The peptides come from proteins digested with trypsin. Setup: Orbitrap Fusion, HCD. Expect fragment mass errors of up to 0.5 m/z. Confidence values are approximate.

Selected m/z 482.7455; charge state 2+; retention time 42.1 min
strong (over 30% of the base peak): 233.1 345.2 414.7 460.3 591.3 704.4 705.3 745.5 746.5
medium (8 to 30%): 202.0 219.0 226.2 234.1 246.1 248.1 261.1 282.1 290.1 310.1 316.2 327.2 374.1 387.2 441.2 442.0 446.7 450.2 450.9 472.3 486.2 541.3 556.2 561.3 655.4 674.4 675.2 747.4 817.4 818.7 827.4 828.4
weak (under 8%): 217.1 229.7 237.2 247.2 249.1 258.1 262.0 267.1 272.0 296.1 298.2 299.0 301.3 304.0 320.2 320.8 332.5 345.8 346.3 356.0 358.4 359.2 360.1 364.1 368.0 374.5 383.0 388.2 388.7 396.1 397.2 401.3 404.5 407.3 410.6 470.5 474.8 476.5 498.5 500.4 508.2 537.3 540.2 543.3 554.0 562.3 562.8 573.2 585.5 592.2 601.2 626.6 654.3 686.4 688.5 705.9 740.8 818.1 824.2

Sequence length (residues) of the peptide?
8 residues.

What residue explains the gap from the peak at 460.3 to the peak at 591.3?
The difference is 131.0, which corresponds to methionine (M), residue mass 131.0.

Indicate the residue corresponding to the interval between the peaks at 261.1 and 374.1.
Difference 113.0, in line with leucine or isoleucine (L/I) (residue mass 113.1).

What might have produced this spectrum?
* M[+15.9949]LLMDPTK 99%

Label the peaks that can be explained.
a2 (233.1), y2 (248.1), b2 (261.1), y3-H2O (327.2), y3 (345.2), b3 (374.1), y4 (460.3), y5 (591.3), y5 iso1 (592.2), y6-H2O (686.4), y6 (704.4), y7 (817.4)

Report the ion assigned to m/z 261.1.
The m/z 261.1 peak is b2, meaning the first 2 residues (ML), charge 1+.

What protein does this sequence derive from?
Cyclin-dependent kinase A-1 (CDKA-1, P24100), residues 267 to 274; the same sequence is also encoded elsewhere (other genes: 1).